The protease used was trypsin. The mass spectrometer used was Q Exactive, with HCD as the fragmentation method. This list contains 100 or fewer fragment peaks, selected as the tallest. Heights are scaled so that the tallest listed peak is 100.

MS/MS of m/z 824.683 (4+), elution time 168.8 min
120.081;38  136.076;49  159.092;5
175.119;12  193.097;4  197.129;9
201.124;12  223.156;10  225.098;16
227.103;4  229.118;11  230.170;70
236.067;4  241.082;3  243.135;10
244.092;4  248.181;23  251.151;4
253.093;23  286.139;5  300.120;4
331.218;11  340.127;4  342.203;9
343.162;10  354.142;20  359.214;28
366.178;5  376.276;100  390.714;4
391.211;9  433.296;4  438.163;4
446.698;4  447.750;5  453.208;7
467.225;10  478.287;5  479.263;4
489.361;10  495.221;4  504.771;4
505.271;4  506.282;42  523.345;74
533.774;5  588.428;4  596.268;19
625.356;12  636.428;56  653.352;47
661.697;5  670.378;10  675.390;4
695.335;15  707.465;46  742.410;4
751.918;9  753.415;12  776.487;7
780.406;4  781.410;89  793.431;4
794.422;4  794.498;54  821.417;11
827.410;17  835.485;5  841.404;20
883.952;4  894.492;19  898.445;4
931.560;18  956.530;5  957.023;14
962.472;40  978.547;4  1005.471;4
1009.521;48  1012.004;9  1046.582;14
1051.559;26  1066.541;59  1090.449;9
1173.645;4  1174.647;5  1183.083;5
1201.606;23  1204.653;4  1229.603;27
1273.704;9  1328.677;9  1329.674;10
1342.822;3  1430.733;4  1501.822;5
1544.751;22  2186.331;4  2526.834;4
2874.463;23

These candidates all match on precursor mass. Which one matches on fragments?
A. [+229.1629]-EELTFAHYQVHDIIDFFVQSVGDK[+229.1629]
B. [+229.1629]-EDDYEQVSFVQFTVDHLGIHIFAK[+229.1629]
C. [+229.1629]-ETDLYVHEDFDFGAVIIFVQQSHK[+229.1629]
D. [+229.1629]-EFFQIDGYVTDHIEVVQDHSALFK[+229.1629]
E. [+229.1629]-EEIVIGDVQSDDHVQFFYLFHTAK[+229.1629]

The peptide is [+229.1629]-EFFQIDGYVTDHIEVVQDHSALFK[+229.1629] (D).

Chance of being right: 99%
Fragment matches:
120.081  F immonium
136.076  Y immonium
201.124  internal VT
223.156  internal HI-CO
225.098  internal HS
229.118  internal ID
230.170  intact tag
243.135  internal IE
244.092  internal QD
251.151  internal HI
253.093  internal DH
286.139  internal IDG
331.218  a1
340.127  internal DHS
342.203  internal IEV
343.162  internal VQD
354.142  internal TDH
359.214  b1
366.178  internal DHI
376.276  y1
453.208  internal VTDH
467.225  internal TDHI
478.287  a2
479.263  internal HIEV
495.221  internal DHIE
506.282  b2
523.345  y2
625.356  a3
636.428  y3
653.352  b3
707.465  y4
742.410  y11-H2O^2
753.415  a4
776.487  y5-H2O
781.410  b4
794.498  y5
841.404  b12^2
894.492  b5
931.560  y6
962.472  b14^2
1009.521  b6
1012.004  b15^2
1046.582  y7
1066.541  b7
1174.647  y8
1183.083  b18^2
1201.606  y19^2
1229.603  b8
1273.704  y9
1328.677  b9
1329.674  b9 13C
1501.822  y11
1544.751  b11